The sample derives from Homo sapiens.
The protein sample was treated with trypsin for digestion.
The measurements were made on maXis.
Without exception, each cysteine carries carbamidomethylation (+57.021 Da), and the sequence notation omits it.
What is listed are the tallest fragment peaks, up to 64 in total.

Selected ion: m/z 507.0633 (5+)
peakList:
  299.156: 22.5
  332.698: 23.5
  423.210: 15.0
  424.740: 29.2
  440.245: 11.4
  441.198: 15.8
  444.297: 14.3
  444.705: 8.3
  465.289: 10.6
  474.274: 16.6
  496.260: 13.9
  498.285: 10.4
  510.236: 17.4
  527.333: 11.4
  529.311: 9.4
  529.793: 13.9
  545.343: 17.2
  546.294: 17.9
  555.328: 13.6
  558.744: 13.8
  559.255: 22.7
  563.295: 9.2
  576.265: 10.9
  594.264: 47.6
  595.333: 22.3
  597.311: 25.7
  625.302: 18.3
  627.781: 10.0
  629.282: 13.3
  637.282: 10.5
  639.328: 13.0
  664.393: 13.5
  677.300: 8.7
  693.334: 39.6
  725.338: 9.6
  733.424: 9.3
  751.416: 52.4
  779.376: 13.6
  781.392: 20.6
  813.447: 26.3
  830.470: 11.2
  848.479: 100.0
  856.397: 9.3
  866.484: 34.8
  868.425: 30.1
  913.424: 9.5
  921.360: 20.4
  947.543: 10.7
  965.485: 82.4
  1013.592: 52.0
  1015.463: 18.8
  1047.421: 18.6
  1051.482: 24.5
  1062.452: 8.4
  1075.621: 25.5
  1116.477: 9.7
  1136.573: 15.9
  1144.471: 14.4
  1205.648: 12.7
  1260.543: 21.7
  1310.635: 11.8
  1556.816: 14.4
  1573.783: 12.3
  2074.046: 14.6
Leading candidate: unassigned
Observed mass: 2530.280 Da